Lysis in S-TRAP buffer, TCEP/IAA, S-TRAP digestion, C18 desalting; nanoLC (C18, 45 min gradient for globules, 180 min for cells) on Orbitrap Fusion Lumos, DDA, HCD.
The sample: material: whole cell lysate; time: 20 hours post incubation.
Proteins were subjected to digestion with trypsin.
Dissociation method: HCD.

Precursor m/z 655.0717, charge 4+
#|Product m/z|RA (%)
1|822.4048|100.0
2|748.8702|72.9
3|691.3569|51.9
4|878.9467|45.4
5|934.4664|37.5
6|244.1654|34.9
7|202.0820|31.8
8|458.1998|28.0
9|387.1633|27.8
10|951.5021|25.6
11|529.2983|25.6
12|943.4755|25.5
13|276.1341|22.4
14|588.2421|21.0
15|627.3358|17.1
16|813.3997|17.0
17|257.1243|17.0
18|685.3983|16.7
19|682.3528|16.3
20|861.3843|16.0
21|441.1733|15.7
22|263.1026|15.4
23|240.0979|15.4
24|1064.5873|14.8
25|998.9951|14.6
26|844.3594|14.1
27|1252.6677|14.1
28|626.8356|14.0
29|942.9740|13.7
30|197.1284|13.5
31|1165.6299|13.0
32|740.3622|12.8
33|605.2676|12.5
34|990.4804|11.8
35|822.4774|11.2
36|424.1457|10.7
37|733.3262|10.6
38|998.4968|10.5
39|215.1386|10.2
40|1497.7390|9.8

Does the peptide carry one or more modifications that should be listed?
No, nothing to report.

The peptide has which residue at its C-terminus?
K, lysine.

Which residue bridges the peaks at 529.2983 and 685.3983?
Between the peaks lies a gap of 156.1000, matching arginine (R), for which the residue mass is 156.1011.

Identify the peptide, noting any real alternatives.
  NSNAAFQQLFDESTLEHRPSTPK [99%]

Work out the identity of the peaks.
y14 2+ = 822.40 | y13 2+ = 748.87 | y12 2+ = 691.36 | y15 2+ = 878.95 | y8-NH3 = 934.47 | y2 = 244.17 | b2 = 202.08 | b5 = 458.20 | b4 = 387.16 | y8 = 951.50 | y5 = 529.30 | y16 2+ iso1 = 943.48 | FQ internal = 276.13 | b6-NH3 = 588.24 | y11 2+ iso1 = 627.34 | y14-H2O 2+ = 813.40 | QQ internal = 257.12 | y6 = 685.40 | y12-H2O 2+ = 682.35 | b8 = 861.38 | b5-NH3 = 441.17 | FD internal = 263.10 | y9 = 1064.59 | y17-NH3 2+ iso1 = 999.00 | b8-NH3 = 844.36 | y11 = 1252.67 | y11 2+ = 626.84 | y16 2+ = 942.97 | TL-H2O internal = 197.13 | y10 = 1165.63 | y13-NH3 2+ = 740.36 | b6 = 605.27 | b7 = 733.33 | y17-NH3 2+ = 998.50 | TL internal = 215.14

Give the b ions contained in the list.
b2, b4, b5, b6, b7 and b8.

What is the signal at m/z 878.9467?
The ion y15 2+ accounts for m/z 878.9467: the last 15 residues (LFDESTLEHRPSTPK), charge 2+.